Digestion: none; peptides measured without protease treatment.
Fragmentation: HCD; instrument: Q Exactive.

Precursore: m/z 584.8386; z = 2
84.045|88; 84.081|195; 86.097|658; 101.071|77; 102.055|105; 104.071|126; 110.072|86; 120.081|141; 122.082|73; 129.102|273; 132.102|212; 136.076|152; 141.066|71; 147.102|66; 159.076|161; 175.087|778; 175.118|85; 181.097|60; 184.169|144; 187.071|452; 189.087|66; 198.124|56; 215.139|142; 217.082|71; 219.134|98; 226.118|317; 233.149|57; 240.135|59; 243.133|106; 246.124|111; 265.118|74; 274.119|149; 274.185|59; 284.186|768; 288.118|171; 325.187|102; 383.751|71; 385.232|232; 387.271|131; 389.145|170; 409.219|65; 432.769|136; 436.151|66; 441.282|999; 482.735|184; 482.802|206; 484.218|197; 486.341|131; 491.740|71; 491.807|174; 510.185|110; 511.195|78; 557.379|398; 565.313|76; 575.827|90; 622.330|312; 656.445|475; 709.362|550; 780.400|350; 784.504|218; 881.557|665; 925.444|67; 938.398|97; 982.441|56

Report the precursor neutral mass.
Neutral mass: 1167.663 Da; formula: (m/z − 1.00728) × 2.

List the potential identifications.
GETPQVAVIVR
Certainty: confident

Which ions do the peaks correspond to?
441.282 (y8++); 881.557 (y8); 86.097 (immonium L/I); 656.445 (y6); 187.071 (b2); 557.379 (y5); 226.118 (internal PQ); 784.504 (y7); 482.802 (y9-H2O++); 491.807 (y9++); 288.118 (b3); 159.076 (a2); 432.769 (y8-NH3++); 486.341 (y4); 387.271 (y3); 102.055 (immonium E); 325.187 (internal PQV); 575.827 (parent-H2O++); 84.045 (immonium E-H2O); 175.118 (y1); 101.071 (immonium Q); 274.185 (y2); 198.124 (internal PQ-CO)

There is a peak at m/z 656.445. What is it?
You are looking at y6 at m/z 656.445, which corresponds to the last 6 residues (VAVIVR), charge 1+.

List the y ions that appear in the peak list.
y1, y2, y3, y4, y5, y6, y7, y8 and y9.

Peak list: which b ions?
b2 and b3.